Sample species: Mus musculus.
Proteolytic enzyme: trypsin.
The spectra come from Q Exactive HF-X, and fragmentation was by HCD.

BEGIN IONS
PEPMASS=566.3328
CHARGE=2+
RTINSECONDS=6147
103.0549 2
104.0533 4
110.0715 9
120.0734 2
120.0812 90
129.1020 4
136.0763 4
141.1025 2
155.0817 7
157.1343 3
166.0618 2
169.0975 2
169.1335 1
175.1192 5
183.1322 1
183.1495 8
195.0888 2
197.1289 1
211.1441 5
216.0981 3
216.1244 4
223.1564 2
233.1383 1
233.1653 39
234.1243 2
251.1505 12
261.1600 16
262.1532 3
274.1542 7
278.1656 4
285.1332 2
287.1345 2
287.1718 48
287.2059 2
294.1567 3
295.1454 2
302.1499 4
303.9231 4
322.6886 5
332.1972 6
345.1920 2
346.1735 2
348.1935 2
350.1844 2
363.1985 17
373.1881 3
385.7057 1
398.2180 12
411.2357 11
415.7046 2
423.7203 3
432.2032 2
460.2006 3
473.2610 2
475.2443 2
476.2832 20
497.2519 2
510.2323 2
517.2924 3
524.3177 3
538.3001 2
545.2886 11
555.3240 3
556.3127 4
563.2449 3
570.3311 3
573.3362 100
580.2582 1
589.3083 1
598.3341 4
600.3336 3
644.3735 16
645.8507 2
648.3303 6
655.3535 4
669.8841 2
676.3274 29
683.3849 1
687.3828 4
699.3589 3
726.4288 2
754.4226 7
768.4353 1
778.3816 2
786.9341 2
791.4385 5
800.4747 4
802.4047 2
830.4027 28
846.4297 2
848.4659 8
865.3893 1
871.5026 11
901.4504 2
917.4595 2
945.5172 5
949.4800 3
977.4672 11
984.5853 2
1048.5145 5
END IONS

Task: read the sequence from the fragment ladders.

The 2+ precursor at m/z 566.3328 corresponds to a neutral mass of 1130.651 Da.

For the y series, read from the C-terminus and start from water plus a proton (19.018):
y ion 411.2357: +392.2179 = an open gap
y ion 524.3177: +113.0820 = L/I
y ion 687.3828: +163.0651 = Y
y ion 800.4747: +113.0919 = L/I
y ion 871.5026: +71.0279 = A
y ion 984.5853: +113.0827 = L/I
The gap from the last y ion to the whole peptide (MH+) is 147.07, which corresponds to F

b ions in order from the N-terminus, measured from a proton (1.007):
b2 261.1600: +260.1527 = a gap that fits F + L/I (order open)
b3 332.1972: +71.0372 = A

The steps fix FLALYL[392.2179], where a mass stands for residues that they leave open. Each L may be isoleucine.

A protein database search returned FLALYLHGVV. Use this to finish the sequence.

- HGVV: calculated 392.217, observed 392.2179
The peptide's calculated mass is 1130.649 Da.

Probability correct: 0.99
Peak annotations: {"411.2357": "y4", "524.3177": "y5", "687.3828": "y6", "800.4747": "y7", "871.5026": "y8", "984.5853": "y9", "261.1600": "b2", "332.1972": "b3", "233.1653": "a2", "294.1567": "int. HGV", "348.1935": "int. ALY", "110.0715": "imm(H)", "120.0812": "imm(F)", "136.0763": "imm(Y)"}